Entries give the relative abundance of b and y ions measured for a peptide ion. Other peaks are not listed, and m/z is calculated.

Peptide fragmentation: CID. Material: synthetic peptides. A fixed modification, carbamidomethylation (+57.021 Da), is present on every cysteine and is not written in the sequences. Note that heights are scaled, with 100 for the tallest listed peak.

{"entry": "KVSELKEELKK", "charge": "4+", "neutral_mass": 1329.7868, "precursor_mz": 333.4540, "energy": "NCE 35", "mz": [296.52, 194.65, 444.25, 401.57, 395.57, 552.32, 368.55, 472.26, 388.29, 147.11, 275.21, 130.10, 259.17, 315.20, 508.80, 557.33], "RelativeIntensity": [100, 33, 26, 16, 8, 8, 7, 6, 5, 3, 3, 2, 2, 2, 2, 2], "ion": ["y7+++", "y3++", "b4+", "y10+++", "b10+++", "y9++", "y9+++", "b8++", "y3+", "y1+", "y2+", "y3+++", "y4++", "b3+", "y8++", "b5+"]}

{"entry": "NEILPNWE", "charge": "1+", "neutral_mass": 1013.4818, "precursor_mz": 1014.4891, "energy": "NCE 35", "mz": [545.24, 867.44, 658.32, 771.40, 334.14, 357.18, 470.26, 567.31, 681.36, 448.18, 900.45], "RelativeIntensity": [100, 21, 19, 6, 4, 4, 4, 2, 2, 1, 1], "ion": ["y4+", "b7+", "y5+", "y6+", "y2+", "b3+", "b4+", "b5+", "b6+", "y3+", "y7+"]}

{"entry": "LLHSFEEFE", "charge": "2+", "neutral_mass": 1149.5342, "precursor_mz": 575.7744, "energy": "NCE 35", "mz": [1003.49, 856.42, 502.25, 295.13, 553.21, 727.38, 299.67, 364.23, 428.71, 598.33, 787.31, 424.17, 451.27, 924.37, 519.23, 700.28], "RelativeIntensity": [100, 95, 72, 56, 35, 31, 24, 14, 7, 6, 5, 4, 3, 3, 2, 2], "ion": ["b8+", "b7+", "b8++", "y2+", "y4+", "b6+", "b5++", "b3+", "b7++", "b5+", "y6+", "y3+", "b4+", "y7+", "y8++", "y5+"]}

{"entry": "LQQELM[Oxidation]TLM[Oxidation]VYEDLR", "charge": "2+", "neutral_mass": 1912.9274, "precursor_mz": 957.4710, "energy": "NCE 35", "mz": [695.34, 941.44, 1155.57, 1302.61, 794.40, 836.90, 1054.52, 1219.61, 1415.69, 532.27, 1544.73, 1382.67, 288.20, 1120.54, 973.50, 612.34, 1672.79, 403.23, 759.37, 860.42, 1626.74, 499.25, 1511.71, 1739.82, 900.93, 370.21, 708.35, 651.81, 471.22, 527.77], "RelativeIntensity": [100, 96, 76, 62, 54, 50, 39, 37, 35, 30, 22, 20, 17, 17, 15, 14, 14, 13, 13, 11, 11, 10, 10, 9, 6, 5, 3, 2, 1, 1], "ion": ["y5+", "y7+", "y9+", "y10+", "y6+", "y13++", "y8+", "b10+", "y11+", "y4+", "y12+", "b11+", "y2+", "b9+", "b8+", "b5+", "y13+", "y3+", "b6+", "b7+", "b13+", "b4+", "b12+", "b14+", "y14++", "b3+", "y11++", "y10++", "y7++", "y8++"]}

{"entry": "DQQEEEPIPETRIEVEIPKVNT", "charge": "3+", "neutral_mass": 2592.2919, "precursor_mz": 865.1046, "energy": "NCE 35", "mz": [812.95, 918.02, 856.33, 1111.58, 1047.06, 969.42, 982.54, 847.90, 783.38, 1018.49, 759.28, 1175.61, 558.32, 699.90, 800.45, 897.43, 961.95, 726.83, 899.52, 1028.56, 1066.47, 1237.62, 501.19, 630.24, 671.41, 1180.60, 372.15, 649.38, 764.42, 1141.65, 461.27, 571.33, 1131.07, 1239.64], "RelativeIntensity": [100, 77, 28, 27, 26, 25, 25, 20, 18, 17, 15, 15, 13, 9, 7, 7, 7, 6, 6, 6, 6, 6, 5, 5, 5, 5, 3, 3, 3, 3, 2, 2, 2, 1], "ion": ["y14++", "y16++", "b7+", "y19++", "y18++", "b8+", "y17++", "b14++", "b13++", "b17++", "b6+", "y20++", "y5+", "y12++", "y7+", "b15++", "b16++", "b12++", "y8+", "y9+", "b9+", "b21++", "b4+", "b5+", "y6+", "b20++", "b3+", "y11++", "y13++", "y10+", "y4+", "y10++", "b19++", "y21++"]}

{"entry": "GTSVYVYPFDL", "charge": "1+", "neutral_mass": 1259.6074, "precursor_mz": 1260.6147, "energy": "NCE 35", "mz": [654.31, 770.37, 491.25, 1129.52, 753.38, 1014.49, 916.45, 1015.51, 867.42, 607.31, 508.24, 1203.59], "RelativeIntensity": [100, 55, 39, 21, 16, 15, 11, 6, 5, 4, 1, 1], "ion": ["y5+", "b7+", "y4+", "b10+", "y6+", "b9+", "y7+", "y8+", "b8+", "b6+", "b5+", "y10+"]}

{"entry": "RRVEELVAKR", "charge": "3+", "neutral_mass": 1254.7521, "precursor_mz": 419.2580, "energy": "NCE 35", "mz": [541.32, 175.12, 335.69, 374.25, 477.28, 271.16, 473.32, 586.40, 392.23, 441.76, 550.33, 715.45, 293.71, 313.21, 157.11, 237.16, 303.21, 412.28, 472.28, 358.23], "RelativeIntensity": [100, 25, 21, 14, 14, 12, 12, 10, 9, 9, 7, 4, 3, 3, 2, 2, 2, 2, 2, 1], "ion": ["b4+", "y1+", "b5++", "y3+", "b8++", "b4++", "y4+", "y5+", "b6++", "b7++", "y9++", "y6+", "y5++", "b2+", "b2++", "y4++", "y2+", "b3+", "y8++", "y6++"]}

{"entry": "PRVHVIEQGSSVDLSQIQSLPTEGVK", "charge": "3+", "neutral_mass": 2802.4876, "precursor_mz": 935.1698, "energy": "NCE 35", "mz": [1087.58, 630.35, 866.95, 987.52, 922.98, 830.46, 958.52, 702.87, 759.41, 1071.60, 1031.04, 831.48, 1329.20, 743.43, 959.54, 1286.70, 802.92, 1199.66, 894.47, 589.36, 807.44, 1136.11, 1289.70, 645.35, 702.44, 1251.15, 1399.78, 1514.81, 1016.56, 1275.67, 1279.66, 595.82, 850.96, 1051.53, 1186.63, 1404.72, 303.20, 353.23, 432.25, 480.27, 490.29, 533.29, 552.30, 700.39, 757.91, 987.01, 1103.60, 1226.14, 1517.81, 508.79, 600.34, 643.85, 1108.08, 1604.84, 536.31, 1613.87], "RelativeIntensity": [100, 76, 68, 68, 54, 46, 43, 40, 34, 34, 29, 27, 22, 20, 18, 17, 14, 14, 9, 8, 7, 7, 7, 6, 6, 6, 6, 6, 5, 5, 5, 4, 4, 4, 4, 4, 3, 3, 3, 3, 3, 3, 3, 3, 3, 3, 3, 3, 3, 2, 2, 2, 2, 2, 1, 1], "ion": ["b20++", "y6+", "b16++", "b18++", "y18++", "y8+", "y9+", "b13++", "b14++", "y10+", "b19++", "b7+", "b25++", "y7+", "b8+", "y12+", "b15++", "y11+", "y17++", "b5+", "y15++", "b21++", "b12+", "b12++", "b6+", "b23++", "y13+", "y14+", "b9+", "y24++", "b24++", "b11++", "y16++", "y20++", "b22++", "b13+", "y3+", "b3+", "y4+", "b8++", "b4+", "y5+", "b10++", "y13++", "y14++", "y19++", "b10+", "y23++", "b14+", "b9++", "y11++", "y12++", "y21++", "b15+", "y10++", "y15+"]}

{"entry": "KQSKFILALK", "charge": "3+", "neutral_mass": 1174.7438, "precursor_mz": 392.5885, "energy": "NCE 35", "mz": [444.32, 515.33, 352.74, 344.19, 524.33, 557.40, 331.23, 366.72, 472.29, 460.30, 147.11, 704.47, 130.60, 458.78, 260.20, 279.20, 310.18, 423.27, 619.36, 222.66, 257.16, 416.79, 732.44, 916.56, 236.65, 845.52], "RelativeIntensity": [100, 95, 50, 45, 37, 33, 29, 20, 20, 18, 13, 12, 9, 9, 8, 8, 6, 6, 3, 2, 2, 2, 2, 2, 1, 1], "ion": ["y4+", "b9++", "y6++", "b3+", "y9++", "y5+", "y3+", "b6++", "b4+", "y8++", "y1+", "y6+", "y2++", "b8++", "y2+", "y5++", "b5++", "b7++", "b5+", "y4++", "b2+", "y7++", "b6+", "b8+", "b4++", "b7+"]}

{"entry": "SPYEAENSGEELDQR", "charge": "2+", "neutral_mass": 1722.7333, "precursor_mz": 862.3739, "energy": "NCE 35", "mz": [1047.47, 933.43, 846.40, 1247.55, 1176.51, 303.18, 660.33, 1421.57, 418.20, 531.29, 677.28, 1306.54, 477.20, 770.33, 791.32, 1376.59, 548.24, 1064.42, 789.37, 1193.46, 818.86, 348.16, 878.35, 1549.63, 1539.66, 588.76, 935.37, 624.28, 524.24], "RelativeIntensity": [100, 97, 90, 87, 84, 71, 61, 54, 43, 38, 35, 35, 33, 32, 32, 32, 29, 27, 26, 20, 15, 14, 14, 12, 10, 5, 4, 3, 2], "ion": ["y9+", "y8+", "y7+", "y11+", "y10+", "y2+", "y5+", "b13+", "y3+", "y4+", "b6+", "b12+", "b4+", "y13++", "b7+", "y12+", "b5+", "b10+", "y6+", "b11+", "y14++", "b3+", "b8+", "b14+", "y13+", "y10++", "b9+", "y11++", "y9++"]}

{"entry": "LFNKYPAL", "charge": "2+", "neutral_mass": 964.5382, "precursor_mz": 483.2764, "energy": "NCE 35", "mz": [705.39, 261.16, 417.73, 834.45, 300.19, 666.36, 503.30, 591.35, 426.73, 463.26, 852.46, 382.21, 375.20, 763.41, 203.14], "RelativeIntensity": [100, 31, 27, 21, 18, 17, 9, 9, 7, 7, 7, 5, 4, 2, 1], "ion": ["y6+", "b2+", "b7++", "b7+", "y3+", "b5+", "b4+", "y5+", "y7++", "y4+", "y7+", "b6++", "b3+", "b6+", "y2+"]}

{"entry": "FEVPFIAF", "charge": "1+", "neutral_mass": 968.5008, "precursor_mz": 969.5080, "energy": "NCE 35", "mz": [594.33, 733.39, 804.43, 693.40, 620.31, 376.19, 822.44, 350.21], "RelativeIntensity": [100, 99, 86, 13, 7, 2, 2, 1], "ion": ["y5+", "b6+", "b7+", "y6+", "b5+", "b3+", "y7+", "y3+"]}